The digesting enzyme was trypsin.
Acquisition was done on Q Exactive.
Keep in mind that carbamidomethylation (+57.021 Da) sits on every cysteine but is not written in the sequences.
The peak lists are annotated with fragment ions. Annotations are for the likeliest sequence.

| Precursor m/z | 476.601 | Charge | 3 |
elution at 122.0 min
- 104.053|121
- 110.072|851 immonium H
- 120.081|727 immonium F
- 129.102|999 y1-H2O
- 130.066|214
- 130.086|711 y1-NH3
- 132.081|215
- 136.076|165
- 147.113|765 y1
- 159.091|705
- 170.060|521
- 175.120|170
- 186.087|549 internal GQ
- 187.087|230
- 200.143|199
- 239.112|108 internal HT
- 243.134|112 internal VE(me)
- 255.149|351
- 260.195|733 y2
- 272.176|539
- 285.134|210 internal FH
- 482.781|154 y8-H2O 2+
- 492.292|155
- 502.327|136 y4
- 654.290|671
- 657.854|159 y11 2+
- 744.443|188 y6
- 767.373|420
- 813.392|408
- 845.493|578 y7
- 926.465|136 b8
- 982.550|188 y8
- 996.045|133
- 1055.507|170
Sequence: IGQFHTVE(me)LELK - 85%
Measured neutral mass: 1426.781 Da